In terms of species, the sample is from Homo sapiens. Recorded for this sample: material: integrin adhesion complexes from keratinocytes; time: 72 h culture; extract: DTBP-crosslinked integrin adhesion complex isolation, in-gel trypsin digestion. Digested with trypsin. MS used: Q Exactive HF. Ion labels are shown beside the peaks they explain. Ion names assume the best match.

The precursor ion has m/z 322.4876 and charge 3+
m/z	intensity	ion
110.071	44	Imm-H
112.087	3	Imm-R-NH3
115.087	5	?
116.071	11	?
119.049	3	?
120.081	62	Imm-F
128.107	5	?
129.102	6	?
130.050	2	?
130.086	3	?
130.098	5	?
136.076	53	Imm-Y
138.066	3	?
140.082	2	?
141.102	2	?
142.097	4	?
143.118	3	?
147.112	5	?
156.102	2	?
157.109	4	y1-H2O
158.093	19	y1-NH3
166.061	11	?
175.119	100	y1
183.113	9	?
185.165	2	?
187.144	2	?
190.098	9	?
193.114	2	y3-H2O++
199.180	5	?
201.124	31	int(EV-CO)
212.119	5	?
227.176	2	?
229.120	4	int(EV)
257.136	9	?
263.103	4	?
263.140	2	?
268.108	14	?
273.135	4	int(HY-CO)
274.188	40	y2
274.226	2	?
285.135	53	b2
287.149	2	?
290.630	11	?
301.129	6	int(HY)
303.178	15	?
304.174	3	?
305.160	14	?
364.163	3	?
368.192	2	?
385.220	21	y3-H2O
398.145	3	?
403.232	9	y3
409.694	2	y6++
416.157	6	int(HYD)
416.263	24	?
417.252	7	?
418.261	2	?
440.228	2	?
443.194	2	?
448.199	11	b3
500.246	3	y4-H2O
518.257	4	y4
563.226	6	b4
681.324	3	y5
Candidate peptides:
1. FHYDEVR: very high, 99%
Elemental formula: C44H60N12O13 | Monoisotopic mass: 964.4403 Da | Precursor error: +0.7 ppm | Explained intensity: 68% | Backbone bonds with an ion: 6 of 6 | Precursor neutral mass: 964.441 Da